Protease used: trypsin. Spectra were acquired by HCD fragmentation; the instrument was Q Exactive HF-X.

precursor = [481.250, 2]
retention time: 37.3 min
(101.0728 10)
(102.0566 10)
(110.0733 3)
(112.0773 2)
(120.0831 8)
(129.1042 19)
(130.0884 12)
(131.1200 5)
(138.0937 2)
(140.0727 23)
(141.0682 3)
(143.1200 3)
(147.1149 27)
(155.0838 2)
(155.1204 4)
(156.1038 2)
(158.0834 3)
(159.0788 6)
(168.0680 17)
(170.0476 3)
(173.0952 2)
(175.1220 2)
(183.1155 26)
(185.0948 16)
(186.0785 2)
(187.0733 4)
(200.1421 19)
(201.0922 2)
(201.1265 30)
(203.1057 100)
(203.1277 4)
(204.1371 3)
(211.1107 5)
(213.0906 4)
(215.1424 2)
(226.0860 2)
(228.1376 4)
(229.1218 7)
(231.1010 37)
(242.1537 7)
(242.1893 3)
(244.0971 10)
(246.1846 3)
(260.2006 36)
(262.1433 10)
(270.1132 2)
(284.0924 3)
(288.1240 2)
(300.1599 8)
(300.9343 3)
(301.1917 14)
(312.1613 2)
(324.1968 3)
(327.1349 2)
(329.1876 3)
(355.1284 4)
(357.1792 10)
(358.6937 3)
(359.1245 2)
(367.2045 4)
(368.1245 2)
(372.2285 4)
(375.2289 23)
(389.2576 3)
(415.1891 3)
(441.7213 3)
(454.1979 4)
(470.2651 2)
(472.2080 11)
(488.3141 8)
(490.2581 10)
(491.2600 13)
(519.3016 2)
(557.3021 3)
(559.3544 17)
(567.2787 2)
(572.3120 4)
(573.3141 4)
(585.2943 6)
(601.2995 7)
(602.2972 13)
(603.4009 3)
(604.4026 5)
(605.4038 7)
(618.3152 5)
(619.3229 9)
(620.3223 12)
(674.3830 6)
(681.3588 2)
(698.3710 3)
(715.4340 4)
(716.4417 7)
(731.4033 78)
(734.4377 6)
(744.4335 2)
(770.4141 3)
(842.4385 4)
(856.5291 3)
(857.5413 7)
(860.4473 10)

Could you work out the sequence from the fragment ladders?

The precursor m/z of 481.250 at charge 2+ translates to a neutral mass of 960.485 Da.

From a start of water plus a proton (19.018), the y ions read from the C-terminal end:
y1 147.1149: +128.0971 = K
y2 260.2006: +113.0857 = L/I
y3 375.2289: +115.0283 = D
y4 488.3141: +113.0852 = L/I
y5 559.3544: +71.0403 = A
y6 674.3830: +115.0286 = D
y7 731.4033: +57.0203 = G
y8 860.4473: +129.0440 = E
From the final y ion to the whole peptide (MH+): 101.05 = T

Starting from a proton (1.007), the b series reads from the N-terminus:
b2 231.1010: +230.0937 = a gap, perhaps E + T, or M + V
b3 288.1240: +57.0230 = G

The peptide in the match is TEGDALDLK, at 960.476 Da by calculation. The steps do not tell L from I, so the letters chosen there are not shown by the ladders.

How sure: 90%
Annotation:
102.0566 → imm(E)
129.1042 → y1-H2O+
130.0884 → y1-NH3+
147.1149 → y1+
159.0788 → internal EG-CO
187.0733 → internal EG
201.1265 → internal LD-CO
203.1057 → a2+
213.0906 → b2-H2O+
229.1218 → internal LD
231.1010 → b2+
242.1893 → y2-H2O+
244.0971 → internal GDA
260.2006 → y2+
270.1132 → b3-H2O+
288.1240 → b3+
300.1599 → internal DAL
357.1792 → internal GDAL
375.2289 → y3+
415.1891 → internal DALD
488.3141 → y4+
559.3544 → y5+
674.3830 → y6+
731.4033 → y7+
842.4385 → y8-H2O+
860.4473 → y8+